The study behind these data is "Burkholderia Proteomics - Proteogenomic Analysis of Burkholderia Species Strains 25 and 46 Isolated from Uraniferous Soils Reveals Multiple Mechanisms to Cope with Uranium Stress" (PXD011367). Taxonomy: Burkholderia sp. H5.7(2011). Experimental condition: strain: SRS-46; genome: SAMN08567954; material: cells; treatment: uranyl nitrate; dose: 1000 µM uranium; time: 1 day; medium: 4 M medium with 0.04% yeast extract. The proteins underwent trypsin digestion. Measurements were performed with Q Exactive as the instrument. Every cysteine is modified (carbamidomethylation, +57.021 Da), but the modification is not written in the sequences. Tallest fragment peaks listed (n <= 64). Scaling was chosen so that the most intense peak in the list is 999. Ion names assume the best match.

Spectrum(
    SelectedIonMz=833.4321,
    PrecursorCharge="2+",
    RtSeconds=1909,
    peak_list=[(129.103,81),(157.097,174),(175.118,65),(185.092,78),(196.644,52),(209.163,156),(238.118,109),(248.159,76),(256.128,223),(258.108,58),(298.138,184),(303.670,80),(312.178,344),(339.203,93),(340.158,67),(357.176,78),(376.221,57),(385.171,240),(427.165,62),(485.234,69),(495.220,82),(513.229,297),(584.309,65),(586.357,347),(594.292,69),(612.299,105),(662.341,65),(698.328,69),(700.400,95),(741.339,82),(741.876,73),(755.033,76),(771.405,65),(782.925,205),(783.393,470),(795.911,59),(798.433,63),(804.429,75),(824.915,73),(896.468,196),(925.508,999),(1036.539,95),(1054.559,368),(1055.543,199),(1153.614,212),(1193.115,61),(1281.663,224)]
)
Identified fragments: [(248.159, "y2 +TK"), (376.221, "y3 +Q"), (586.357, "y5 +PL"), (700.400, "y6 +N"), (925.508, "y9 +PGA"), (1054.559, "y10 +E"), (1153.614, "y11 +V"), (1281.663, "y13 +GA"), (185.092, "b2 +SP"), (256.128, "b3 +A"), (385.171, "b4 +E"), (513.229, "b6 +GA"), (612.299, "b7 +V"), (741.339, "b8 +E"), (129.103, "y1-H2O"), (1036.539, "y10-H2O"), (238.118, "b3-H2O"), (495.220, "b6-H2O"), (594.292, "b7-H2O"), (157.097, "a2"), (357.176, "a4"), (485.234, "a6"), (824.915, "p-NH3(2+)"), (258.108, "internal AEG"), (298.138, "internal PAE"), (339.203, "internal PLQ"), (340.158, "internal PGAN")]
Candidate peptides:
  SPAEGAVEPGANPLQTK: confident
Modifications: none
Elemental formula: C71H116N20O26
Matched intensity: 65%
Bonds covered: 10 of 16
Measured neutral mass: 1664.850 Da
Order not fixed by the main ion series: S1-P2, G5-A6, P9-A11, P13-L14, T16-K17